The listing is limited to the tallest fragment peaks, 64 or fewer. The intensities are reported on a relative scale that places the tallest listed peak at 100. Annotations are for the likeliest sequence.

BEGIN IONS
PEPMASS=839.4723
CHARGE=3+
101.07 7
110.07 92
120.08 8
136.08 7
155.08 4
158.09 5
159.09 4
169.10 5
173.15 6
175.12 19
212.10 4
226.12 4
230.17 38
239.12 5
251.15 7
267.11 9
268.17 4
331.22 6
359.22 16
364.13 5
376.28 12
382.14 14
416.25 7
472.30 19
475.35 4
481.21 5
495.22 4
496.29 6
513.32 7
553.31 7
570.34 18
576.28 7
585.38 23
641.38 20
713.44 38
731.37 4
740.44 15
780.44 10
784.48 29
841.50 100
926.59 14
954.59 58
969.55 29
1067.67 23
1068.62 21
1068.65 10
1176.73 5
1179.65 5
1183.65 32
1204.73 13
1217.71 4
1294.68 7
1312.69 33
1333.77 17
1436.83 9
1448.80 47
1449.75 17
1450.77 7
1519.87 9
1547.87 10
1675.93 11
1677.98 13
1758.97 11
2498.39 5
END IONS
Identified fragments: 175.12 [y1] | 513.32 [y5] | 570.34 [y6] | 641.38 [y7] | 740.44 [y8] | 969.55 [y10] | 1068.62 [y11] | 1183.65 [y12] | 1312.69 [y13] | 1449.75 [y14] | 359.22 [b1] | 472.30 [b2] | 585.38 [b3] | 713.44 [b4] | 784.48 [b5] | 841.50 [b6] | 954.59 [b7] | 1067.67 [b8] | 1204.73 [b9] | 1333.77 [b10] | 1448.80 [b11] | 1547.87 [b12] | 1675.93 [b13] | 158.09 [y1-NH3] | 496.29 [y5-NH3] | 553.31 [y6-NH3] | 1294.68 [y13-H2O] | 1758.97 [b14-H2O] | 331.22 [a1] | 926.59 [a7] | 1176.73 [a9] | 1519.87 [a12] | 155.08 [int(GP)] | 212.10 [int(GPG)] | 226.12 [int(AGP)] | 239.12 [int(HE-CO)] | 251.15 [int(LH)] | 267.11 [int(HE)] | 268.17 [int(PGL)] | 364.13 [int(HED-H2O)] | 382.14 [int(HED)] | 481.21 [int(HEDV)] | 495.22 [int(LHED)] | 101.07 [imm. Q] | 110.07 [imm. H] | 230.17 [tag ion]
Best hit: (+229.16)-ELLQAGLLHEDVQTVAGPGLAR - confident
Molecular formula: C108[13C]4H187N30[15N]O34
Precursor neutral mass: 2515.395 Da
Residues the ladder does not order: P18-A21

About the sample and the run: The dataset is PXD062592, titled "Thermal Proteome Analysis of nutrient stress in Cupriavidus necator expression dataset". Derived from Cupriavidus necator H16. Proteolysis was carried out with trypsin. Analysis was carried out on Q Exactive. Peaks come from MaxQuant's processed lists, in which most multiply charged fragments are given as 1+.